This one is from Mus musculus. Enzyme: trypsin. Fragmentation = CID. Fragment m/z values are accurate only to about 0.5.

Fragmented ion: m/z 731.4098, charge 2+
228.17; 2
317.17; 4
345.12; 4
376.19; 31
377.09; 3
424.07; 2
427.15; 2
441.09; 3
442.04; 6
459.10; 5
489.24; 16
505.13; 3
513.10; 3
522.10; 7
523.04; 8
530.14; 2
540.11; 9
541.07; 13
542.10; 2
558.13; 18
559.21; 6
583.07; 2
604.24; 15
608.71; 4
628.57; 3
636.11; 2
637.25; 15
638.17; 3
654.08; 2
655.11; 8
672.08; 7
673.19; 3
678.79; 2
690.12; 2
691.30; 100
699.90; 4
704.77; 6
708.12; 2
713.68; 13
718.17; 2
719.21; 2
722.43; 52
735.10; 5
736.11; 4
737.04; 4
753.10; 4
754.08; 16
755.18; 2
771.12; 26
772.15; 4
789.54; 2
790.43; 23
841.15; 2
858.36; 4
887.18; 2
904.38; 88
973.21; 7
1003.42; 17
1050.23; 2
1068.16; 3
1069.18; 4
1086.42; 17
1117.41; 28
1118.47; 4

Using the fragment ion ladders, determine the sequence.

With m/z 731.4098 and charge 2+, the precursor has a neutral mass of 1460.805 Da.

y series from the C-terminal end, starting value H2O + H+ (19.018):
y1 376.19: +357.17 = K(+229.16)
y2 489.24: +113.05 = L/I
y3 604.24: +115.00 = D
y4 691.30: +87.06 = S
y5 790.43: +99.13 = V
y6 904.38: +113.95 = N
y7 1003.42: +99.04 = V
y8 1117.41: +113.99 = N
From the last y ion up to MH+: 344.40 = a stretch of undetermined residues

For the b series, read from the N-terminus and start from a proton (1.007):
b 345.12: +344.11 = a stretch of undetermined residues
b 459.10: +113.98 = N
b 558.13: +99.03 = V
b 672.08: +113.95 = N
b 771.12: +99.04 = V
b 858.36: +87.24 = S
b 973.21: +114.85 = D
b 1086.42: +113.21 = L/I
The gap from the last b ion to the whole peptide (MH+, less water) is 357.38, which corresponds to K(+229.16)

From these steps alone: <gap 344.11>NVNVSDLK(tmt). L = Leu or Ile.

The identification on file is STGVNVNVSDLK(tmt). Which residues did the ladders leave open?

- STGV: calculated 344.170, observed 344.11
Calculated mass 1460.804 Da; observed 1460.805 Da.

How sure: confident
Fragment ions: y(1) = 376.19, y(2) = 489.24, y(3) = 604.24, y(4) = 691.30, y(5) = 790.43, y(6) = 904.38, y(7) = 1003.42, y(8) = 1117.41, y(9)++ = 608.71, y(10)++ = 637.25, b(4) = 345.12, b(5) = 459.10, b(6) = 558.13, b(7) = 672.08, b(8) = 771.12, b(9) = 858.36, b(10) = 973.21, b(11) = 1086.42, b(5)-H2O = 441.09, b(5)-NH3 = 442.04, b(6)-H2O = 540.11, b(6)-NH3 = 541.07, b(7)-H2O = 654.08, b(7)-NH3 = 655.11, a(6) = 530.14, p-H2O++ = 722.43, y(1) 13C = 377.09, b(6)-NH3 13C = 542.10, b(8) 13C = 772.15, y(8) 13C = 1118.47